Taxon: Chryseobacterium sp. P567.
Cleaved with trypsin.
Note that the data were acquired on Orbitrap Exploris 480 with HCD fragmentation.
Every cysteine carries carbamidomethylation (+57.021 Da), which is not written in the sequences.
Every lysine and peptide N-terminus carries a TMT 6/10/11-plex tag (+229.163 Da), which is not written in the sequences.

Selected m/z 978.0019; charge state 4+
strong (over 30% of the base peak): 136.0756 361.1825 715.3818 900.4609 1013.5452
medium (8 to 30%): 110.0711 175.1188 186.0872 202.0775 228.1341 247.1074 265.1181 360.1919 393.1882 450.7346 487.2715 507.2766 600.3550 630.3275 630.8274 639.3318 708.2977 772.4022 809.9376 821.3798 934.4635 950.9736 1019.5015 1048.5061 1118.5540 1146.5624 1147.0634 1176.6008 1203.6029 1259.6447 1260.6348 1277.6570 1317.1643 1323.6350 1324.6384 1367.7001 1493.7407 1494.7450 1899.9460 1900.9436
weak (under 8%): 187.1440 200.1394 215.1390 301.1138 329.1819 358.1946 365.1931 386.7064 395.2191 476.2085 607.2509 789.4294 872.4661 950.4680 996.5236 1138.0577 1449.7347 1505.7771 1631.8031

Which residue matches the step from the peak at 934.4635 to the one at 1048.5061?
The residue mass of asparagine (N) is 114.0429, which matches the gap of 114.0426.

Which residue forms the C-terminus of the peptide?
That is arginine (R).

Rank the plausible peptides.
* EQIDGQLYTLNLGPTHPATHGIFQNILTMDGER (confident)

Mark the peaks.
900.4609 b6+ | 136.0756 imm Y | 1013.5452 b7+ | 361.1825 y3+ | 715.3818 b4+ | 821.3798 y7+ | 1147.0634 y21++ isotope | 600.3550 b3+ | 110.0711 imm H | 1260.6348 b9-NH3+ | 708.2977 y6+ | 487.2715 b2+ | 1176.6008 b8+ | 1900.9436 y17+ isotope | 175.1188 y1+ | 1324.6384 y11+ isotope | 772.4022 b5+ | 1323.6350 y11+ | 1048.5061 y9+ | 1146.5624 y21++ | 1494.7450 y13+ isotope | 228.1341 internal-LN | 247.1074 internal-YT-H2O | 186.0872 internal-GQ | 1493.7407 y13+ | 265.1181 internal-YT | 1259.6447 b9-H2O+ | 1277.6570 b9+ | 934.4635 y8+ | 393.1882 internal-GPTH | 1899.9460 y17+ | 329.1819 internal-TLN | 872.4661 a6+ | 1138.0577 y21-NH3++ | 950.4680 y17++ | 187.1440 internal-TL-CO | 301.1138 internal-DGQ | 215.1390 internal-TL | 607.2509 y5+ | 200.1394 internal-LN-CO | 996.5236 b7-NH3+ | 476.2085 y4+

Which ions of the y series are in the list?
y1, y3, y4, y5, y6, y7, y8, y9, y11, y13, y17 and y21.

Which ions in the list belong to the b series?
b2, b3, b4, b5, b6, b7, b8 and b9.

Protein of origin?
NADH-quinone oxidoreductase subunit D (nuoD, A0A1N7NZT7, Chryseobacterium gambrini), residues 17 to 49 (not unique: other genes encoding it, 1).

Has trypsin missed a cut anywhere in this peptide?
No site was missed.